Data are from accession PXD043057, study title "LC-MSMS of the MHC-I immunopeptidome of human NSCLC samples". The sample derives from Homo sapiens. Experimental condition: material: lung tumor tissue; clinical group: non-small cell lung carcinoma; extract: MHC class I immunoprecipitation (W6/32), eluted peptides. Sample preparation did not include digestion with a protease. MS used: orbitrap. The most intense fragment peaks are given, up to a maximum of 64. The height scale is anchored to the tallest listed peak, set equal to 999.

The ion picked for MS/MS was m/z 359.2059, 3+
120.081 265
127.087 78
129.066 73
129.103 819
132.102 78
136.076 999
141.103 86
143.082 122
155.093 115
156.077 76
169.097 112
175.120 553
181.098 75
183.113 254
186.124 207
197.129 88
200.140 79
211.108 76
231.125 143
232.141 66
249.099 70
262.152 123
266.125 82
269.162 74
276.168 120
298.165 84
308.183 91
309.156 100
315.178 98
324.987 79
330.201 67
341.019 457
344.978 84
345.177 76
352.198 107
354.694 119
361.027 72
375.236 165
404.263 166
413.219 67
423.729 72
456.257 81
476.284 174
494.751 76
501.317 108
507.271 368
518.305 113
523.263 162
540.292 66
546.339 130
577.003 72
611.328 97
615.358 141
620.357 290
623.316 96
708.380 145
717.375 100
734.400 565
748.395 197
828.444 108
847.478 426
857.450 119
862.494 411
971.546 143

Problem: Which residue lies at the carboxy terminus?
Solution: Residue: arginine (R).

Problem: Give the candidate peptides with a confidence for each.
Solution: NVKNICKTR
Confidence: 99%

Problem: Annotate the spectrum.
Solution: 175.120 (y(1)) | 186.124 (a(2)) | 276.168 (y(2)) | 404.263 (y(3)) | 456.257 (b(4)) | 507.271 (y(4)) | 620.357 (y(5)) | 717.375 (y(6)-NH3) | 734.400 (y(6)) | 862.494 (y(7))

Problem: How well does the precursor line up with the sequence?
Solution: The mass error is -0.9 ppm, as the calculated m/z is 359.2062.